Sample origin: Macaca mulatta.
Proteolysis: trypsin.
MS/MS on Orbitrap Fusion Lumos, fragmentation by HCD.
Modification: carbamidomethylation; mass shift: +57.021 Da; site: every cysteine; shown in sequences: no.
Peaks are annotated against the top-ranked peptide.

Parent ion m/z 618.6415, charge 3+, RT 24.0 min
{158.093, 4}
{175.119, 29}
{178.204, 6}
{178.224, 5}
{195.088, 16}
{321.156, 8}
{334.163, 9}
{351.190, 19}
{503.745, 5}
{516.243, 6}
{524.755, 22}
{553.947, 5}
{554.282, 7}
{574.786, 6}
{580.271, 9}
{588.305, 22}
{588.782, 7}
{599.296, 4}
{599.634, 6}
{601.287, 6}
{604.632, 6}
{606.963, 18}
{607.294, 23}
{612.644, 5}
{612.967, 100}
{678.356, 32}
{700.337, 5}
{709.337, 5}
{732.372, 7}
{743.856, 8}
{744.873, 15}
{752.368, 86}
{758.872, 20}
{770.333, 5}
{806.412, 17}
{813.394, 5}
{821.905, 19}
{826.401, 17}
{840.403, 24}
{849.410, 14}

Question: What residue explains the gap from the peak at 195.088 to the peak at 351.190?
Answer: The peaks are 156.102 apart, matching arginine (R) with residue mass 156.101.

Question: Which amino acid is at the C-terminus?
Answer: R (arginine).

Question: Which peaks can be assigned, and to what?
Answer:
m/z 612.967: precursor-NH3³⁺
m/z 752.368: y12²⁺
m/z 678.356: y6
m/z 175.119: y1
m/z 840.403: b14²⁺
m/z 524.755: b8²⁺
m/z 758.872: b13²⁺
m/z 351.190: b3
m/z 821.905: y13-NH3²⁺
m/z 806.412: y7
m/z 195.088: b2
m/z 580.271: b9-NH3²⁺
m/z 334.163: b3-NH3
m/z 743.856: y12-NH3²⁺
m/z 321.156: y2-NH3
m/z 588.782: b9²⁺
m/z 732.372: b6
m/z 554.282: y13³⁺ iso1
m/z 599.634: y14³⁺
m/z 516.243: b8-NH3²⁺
m/z 709.337: b12²⁺
m/z 553.947: y13³⁺
m/z 700.337: b12-H2O²⁺
m/z 612.644: precursor-H2O³⁺
m/z 158.093: y1-NH3

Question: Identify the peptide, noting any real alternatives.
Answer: GHRPFHCRQPGSVYR [confident]